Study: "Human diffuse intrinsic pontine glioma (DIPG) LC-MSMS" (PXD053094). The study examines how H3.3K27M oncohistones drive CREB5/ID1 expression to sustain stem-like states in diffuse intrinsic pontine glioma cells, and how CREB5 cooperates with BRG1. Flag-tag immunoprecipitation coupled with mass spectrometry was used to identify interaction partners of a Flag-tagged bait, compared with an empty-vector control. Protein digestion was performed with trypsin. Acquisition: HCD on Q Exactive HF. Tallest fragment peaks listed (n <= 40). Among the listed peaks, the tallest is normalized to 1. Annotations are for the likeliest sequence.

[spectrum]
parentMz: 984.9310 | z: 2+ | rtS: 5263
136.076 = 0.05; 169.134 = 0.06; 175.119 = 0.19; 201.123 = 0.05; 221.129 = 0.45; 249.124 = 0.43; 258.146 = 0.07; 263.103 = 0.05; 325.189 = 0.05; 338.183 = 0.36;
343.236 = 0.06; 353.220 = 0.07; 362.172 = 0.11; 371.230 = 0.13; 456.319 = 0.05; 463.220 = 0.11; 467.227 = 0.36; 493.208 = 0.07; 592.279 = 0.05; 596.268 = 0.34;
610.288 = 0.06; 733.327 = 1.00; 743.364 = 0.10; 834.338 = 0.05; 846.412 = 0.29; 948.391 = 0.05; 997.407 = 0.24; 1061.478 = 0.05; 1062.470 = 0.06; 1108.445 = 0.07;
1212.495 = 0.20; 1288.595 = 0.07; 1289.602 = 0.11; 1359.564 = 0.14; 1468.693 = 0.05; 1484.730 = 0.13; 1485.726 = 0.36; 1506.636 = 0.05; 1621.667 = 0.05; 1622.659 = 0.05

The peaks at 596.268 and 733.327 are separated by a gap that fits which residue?
Peak-to-peak difference 137.059; matches histidine (H), residue mass 137.059.

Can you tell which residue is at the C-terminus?
It is arginine (R).

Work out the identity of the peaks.
175.119 y1 +R, 338.183 y2 +Y, 467.227 y3 +E, 596.268 y4 +E, 733.327 y5 +H, 846.412 y6 +L, 997.407 y7 +C(triox), 1212.495 y9 +SQ, 1359.564 y10 +F, 1506.636 y11 +F, 1621.667 y12 +D, 249.124 b2 +TF, 463.220 b4 +VD, 610.288 b5 +F, 1108.445 y8-NH3, 592.279 b5-H2O, 221.129 a2, 263.103 int. DF, 362.172 int. FVD, 136.076 imm(Y), 1622.659 y12 iso1

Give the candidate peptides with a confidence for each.
TFVDFFSQC(triox)LHEEYR [fairly confident]

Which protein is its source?
Very-long-chain 3-oxoacyl-CoA reductase (HSD17B12, Q53GQ0), residues 207 to 221.